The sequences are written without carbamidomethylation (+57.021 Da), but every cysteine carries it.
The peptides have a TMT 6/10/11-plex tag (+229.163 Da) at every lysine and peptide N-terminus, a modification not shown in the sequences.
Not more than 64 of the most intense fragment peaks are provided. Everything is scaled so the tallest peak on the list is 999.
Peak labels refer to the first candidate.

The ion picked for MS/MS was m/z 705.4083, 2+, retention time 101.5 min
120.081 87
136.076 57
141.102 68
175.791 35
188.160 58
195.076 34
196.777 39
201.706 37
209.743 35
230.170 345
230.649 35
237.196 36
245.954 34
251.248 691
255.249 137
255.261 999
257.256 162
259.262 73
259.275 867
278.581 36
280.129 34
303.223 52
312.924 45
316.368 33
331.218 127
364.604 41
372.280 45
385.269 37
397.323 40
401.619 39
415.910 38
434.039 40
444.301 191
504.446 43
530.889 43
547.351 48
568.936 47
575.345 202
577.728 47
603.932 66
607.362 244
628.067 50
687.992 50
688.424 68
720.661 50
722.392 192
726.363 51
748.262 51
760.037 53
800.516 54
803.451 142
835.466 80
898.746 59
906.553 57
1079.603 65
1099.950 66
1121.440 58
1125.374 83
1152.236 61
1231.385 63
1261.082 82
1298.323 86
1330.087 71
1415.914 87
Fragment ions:
ion	m/z
y2 +RR	331.218
y3 +L	444.301
y4 +M	575.345
y5 +L	688.424
b5	835.466
b7 +ML	1079.603
imm F	120.081
cleaved tag	230.170
Top hit: MDVFLMLRR, probability 0.80; or other, probability 0.20
Precursor neutral mass: 1408.802 Da

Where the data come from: The material is from Mytilus galloprovincialis. Enzyme used for proteolysis: trypsin. Which instrument? LTQ Orbitrap Elite.